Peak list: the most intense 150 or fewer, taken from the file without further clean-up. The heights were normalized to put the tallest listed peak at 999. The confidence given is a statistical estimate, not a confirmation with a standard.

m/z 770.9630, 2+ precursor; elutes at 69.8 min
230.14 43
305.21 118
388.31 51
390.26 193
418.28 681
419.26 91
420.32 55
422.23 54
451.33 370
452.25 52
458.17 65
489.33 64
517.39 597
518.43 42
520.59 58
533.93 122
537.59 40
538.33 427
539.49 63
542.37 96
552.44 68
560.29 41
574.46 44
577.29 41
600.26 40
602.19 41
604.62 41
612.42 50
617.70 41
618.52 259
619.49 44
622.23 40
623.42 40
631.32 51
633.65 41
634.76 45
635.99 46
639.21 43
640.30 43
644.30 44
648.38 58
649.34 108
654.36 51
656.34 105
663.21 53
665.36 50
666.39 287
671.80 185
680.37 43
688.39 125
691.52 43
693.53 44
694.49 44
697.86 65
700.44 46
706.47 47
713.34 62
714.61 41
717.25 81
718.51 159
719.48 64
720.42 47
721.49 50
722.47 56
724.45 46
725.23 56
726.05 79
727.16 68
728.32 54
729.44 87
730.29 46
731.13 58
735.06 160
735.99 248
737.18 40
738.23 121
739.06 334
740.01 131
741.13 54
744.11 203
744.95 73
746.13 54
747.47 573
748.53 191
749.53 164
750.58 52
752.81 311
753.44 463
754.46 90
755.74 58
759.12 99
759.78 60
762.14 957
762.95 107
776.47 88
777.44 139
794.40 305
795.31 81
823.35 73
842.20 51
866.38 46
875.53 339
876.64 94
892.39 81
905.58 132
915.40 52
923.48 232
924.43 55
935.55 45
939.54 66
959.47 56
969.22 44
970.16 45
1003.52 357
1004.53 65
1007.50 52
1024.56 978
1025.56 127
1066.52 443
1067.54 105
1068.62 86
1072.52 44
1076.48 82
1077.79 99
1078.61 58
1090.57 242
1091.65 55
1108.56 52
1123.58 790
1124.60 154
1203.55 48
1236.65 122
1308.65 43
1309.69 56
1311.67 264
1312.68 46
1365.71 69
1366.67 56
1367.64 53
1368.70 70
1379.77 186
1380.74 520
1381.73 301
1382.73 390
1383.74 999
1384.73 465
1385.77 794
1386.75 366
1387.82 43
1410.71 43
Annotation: 451.33 y1 +K[TMTpro], 538.33 y2 +S, 666.39 y3 +Q, 794.40 y4 +Q, 923.48 y5 +E, 1024.56 y6 +T, 1123.58 y7 +V, 418.28 b1 +[TMTpro]-L, 517.39 b2 +V, 618.52 b3 +T, 747.47 b4 +E, 875.53 b5 +Q, 1003.52 b6 +Q, 1090.57 b7 +S, 648.38 y3-H2O, 649.34 y3-NH3, 776.47 y4-H2O, 777.44 y4-NH3, 905.58 y5-H2O, 1007.50 y6-NH3, 729.44 b4-H2O, 1072.52 b7-H2O, 390.26 a1, 489.33 a2, 762.14 prec-H2O(2+), 419.26 b1 iso1, 452.25 y1 iso1, 518.43 b2 iso1, 539.49 y2 iso1, 619.49 b3 iso1, 730.29 b4-H2O iso1, 748.53 b4 iso1, 795.31 y4 iso1, 876.64 b5 iso1, 924.43 y5 iso1, 1004.53 b6 iso1, 1025.56 y6 iso1, 1091.65 b7 iso1, 1124.60 y7 iso1
First choice: [TMTpro]-LVTEQQSK[TMTpro] (near certain)
Theoretical neutral mass: 1539.9118 Da | Error: -0.2 ppm | Bond coverage: 7 of 7 | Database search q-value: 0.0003 | Protein match: Histone-lysine N-methyltransferase 2D (KMT2D, O14686) | Protein positions: 3566-3573

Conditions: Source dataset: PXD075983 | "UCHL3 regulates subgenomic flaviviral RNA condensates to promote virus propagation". The sample was obtained from Homo sapiens. The study asks which host proteins associate with Zika virus subgenomic flaviviral RNA (sfRNA) during infection. HEK293 cells expressing a BoxB-tagged sfRNA or a control RNA motif together with the BASU biotin ligase were infected with Zika virus or mock-infected, and biotinylated proteins were captured on streptavidin and quantified by isobaric-labelled LC-MS/MS. The digest was prepared with trypsin. Fragmentation by CID; spectra measured on Q Exactive HF. The fragment scans are low resolution (about ±0.5 m/z).